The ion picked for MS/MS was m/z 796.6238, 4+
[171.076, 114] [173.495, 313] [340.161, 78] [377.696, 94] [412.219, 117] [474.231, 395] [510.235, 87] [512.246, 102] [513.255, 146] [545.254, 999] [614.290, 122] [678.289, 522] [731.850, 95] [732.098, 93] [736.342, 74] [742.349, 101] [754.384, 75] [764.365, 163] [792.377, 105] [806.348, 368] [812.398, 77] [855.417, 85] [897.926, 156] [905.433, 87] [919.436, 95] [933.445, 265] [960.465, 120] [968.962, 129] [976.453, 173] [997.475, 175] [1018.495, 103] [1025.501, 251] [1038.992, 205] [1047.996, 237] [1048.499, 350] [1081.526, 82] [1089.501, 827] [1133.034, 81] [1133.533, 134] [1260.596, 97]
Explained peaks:
y4	474.231
y6	678.289
y7	806.348
y8	919.436
y9	976.453
y10	1089.501
y10^2	545.254
b5	340.161
b7	510.235
b16	1260.596
b19^2	764.365
b22^2	897.926
b23^2	933.445
b24^2	968.962
b25^2	997.475
b26^2	1047.996
b28^2	1133.034
y6-CH4SO	614.290
y7-CH4SO	742.349
y10-CH4SO	1025.501
y10-CH4SO^2	513.255
b26-H2O^2	1038.992
internal-P(+15.99)G	171.076
internal-P(+15.99)GLQ	412.219
b26^2 iso1	1048.499
b28^2 iso1	1133.533
Matches:
1. GGAGPP(+15.99)GPEGGKGPAGPP(+15.99)GPP(+15.99)GAAGTP(+15.99)GLQGM(+15.99)P(+15.99)GER | 0.35

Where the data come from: The sample was prepared from Sus scrofa. Experimental condition: material: small intestinal submucosa; treatment: decellularized (commercial). Protein cleavage by trypsin. The data come from Orbitrap Fusion.